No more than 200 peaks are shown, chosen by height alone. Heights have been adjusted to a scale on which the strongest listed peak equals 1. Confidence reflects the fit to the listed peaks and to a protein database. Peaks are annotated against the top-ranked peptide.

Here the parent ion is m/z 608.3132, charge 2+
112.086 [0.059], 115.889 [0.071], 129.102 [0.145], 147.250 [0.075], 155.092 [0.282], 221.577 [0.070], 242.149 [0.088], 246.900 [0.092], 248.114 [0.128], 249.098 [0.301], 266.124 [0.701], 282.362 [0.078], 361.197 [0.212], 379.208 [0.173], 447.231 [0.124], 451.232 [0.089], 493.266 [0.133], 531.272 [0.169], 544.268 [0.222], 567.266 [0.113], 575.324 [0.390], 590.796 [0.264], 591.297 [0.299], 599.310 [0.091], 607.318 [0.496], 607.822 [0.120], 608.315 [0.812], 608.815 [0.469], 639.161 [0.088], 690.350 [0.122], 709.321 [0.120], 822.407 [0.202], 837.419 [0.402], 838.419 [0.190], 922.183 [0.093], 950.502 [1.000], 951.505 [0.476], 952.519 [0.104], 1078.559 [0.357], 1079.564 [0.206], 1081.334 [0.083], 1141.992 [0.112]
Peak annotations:
- y5, 575.324
- y6, 690.350
- y7, 837.419
- y8, 950.502
- y9, 1078.559
- b2, 266.124
- b3, 379.208
- y1-H2O, 129.102
- y9-NH3++, 531.272
- b2-H2O, 248.114
- b2-NH3, 249.098
- b3-H2O, 361.197
- precursor-H2O++, 599.310
- precursor++, 608.315
- internal-QI, 242.149
- imm(R-NH3), 112.086
- precursor++ isotope, 608.815
- y7 isotope, 838.419
- y8 isotope, 951.505
- y9 isotope, 1079.564
Possible identities:
1. HQIFDGTNRK, probability 0.99
Calculated monoisotopic mass: 1214.6156 Da | Precursor mass error: -3.1 ppm | Cleavages seen: 5 of 9 | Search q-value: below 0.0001 | Observed mass: 1214.612 Da | Order not fixed by the main ion series: G6-K10

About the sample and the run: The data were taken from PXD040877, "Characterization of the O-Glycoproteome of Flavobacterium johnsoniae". Origin (species): Flavobacterium johnsoniae UW101. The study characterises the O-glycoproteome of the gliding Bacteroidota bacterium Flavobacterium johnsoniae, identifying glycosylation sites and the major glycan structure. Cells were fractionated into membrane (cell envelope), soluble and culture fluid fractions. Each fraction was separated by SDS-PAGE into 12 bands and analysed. Cleaved with trypsin. Instrument = Orbitrap Fusion Lumos.